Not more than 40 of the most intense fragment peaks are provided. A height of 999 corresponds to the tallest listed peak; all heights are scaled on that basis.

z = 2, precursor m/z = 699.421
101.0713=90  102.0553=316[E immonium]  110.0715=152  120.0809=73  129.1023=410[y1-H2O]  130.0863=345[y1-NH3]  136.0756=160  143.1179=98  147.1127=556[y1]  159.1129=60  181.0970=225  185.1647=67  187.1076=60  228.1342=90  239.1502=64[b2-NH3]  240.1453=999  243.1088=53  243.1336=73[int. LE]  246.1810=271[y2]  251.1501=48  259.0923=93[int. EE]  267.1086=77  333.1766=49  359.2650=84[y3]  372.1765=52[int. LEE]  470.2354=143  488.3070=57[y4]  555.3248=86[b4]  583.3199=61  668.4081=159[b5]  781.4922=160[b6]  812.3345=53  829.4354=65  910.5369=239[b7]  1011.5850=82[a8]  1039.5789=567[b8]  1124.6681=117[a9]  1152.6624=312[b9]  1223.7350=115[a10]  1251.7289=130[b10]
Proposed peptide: VRLE(cam)ILEELVK (low); alternatively (cam)-VRLEILEELVK (very low)
These differ only in where the modification sits.

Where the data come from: Origin (species): Homo sapiens. Conditions of this sample: material: Achilles tendon biopsy; clinical group: acute Achilles tendon rupture; method: C18 nanoLC, Q Exactive HF, data-dependent HCD. The peptides come from proteins digested with trypsin. The fragments were produced by HCD.